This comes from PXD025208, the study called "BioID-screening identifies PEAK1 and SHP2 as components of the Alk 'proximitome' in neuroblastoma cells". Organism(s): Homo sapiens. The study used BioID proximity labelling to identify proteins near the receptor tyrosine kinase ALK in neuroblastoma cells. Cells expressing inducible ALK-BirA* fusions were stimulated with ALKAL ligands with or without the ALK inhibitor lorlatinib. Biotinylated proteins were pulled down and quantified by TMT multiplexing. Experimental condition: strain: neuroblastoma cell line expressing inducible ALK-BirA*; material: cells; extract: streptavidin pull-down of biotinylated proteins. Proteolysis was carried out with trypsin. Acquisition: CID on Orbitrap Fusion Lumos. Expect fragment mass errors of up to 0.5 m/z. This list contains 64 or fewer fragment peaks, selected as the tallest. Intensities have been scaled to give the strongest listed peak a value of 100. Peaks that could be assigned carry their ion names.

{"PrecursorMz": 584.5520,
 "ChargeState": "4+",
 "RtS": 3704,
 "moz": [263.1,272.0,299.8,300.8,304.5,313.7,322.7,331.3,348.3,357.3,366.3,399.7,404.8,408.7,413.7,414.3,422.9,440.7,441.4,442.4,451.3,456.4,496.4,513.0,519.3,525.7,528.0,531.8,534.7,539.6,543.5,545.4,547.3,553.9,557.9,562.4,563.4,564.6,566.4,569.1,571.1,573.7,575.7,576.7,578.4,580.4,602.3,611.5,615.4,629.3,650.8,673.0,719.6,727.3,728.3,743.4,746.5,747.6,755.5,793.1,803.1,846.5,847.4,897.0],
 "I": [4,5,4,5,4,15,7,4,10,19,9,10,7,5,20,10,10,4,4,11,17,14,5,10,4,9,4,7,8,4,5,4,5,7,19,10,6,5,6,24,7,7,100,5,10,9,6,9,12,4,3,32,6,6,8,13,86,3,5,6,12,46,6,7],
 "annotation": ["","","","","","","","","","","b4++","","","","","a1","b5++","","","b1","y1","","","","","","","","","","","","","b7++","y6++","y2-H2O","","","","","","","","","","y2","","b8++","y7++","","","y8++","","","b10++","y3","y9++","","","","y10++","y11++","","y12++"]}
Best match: [TMTpro]-HTTSIFDDFSHYEK[TMTpro] (prob. 0.99)
Monoisotopic mass: 2334.1778 Da; Mass error: +0.5 ppm; Backbone bonds with an ion: 12 of 13; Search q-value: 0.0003; Protein: YTH domain-containing family protein 2 (YTHDF2, Q9Y5A9); Location: 549-562; Protein's organism: Homo sapiens; Order taken from the database: F9-S10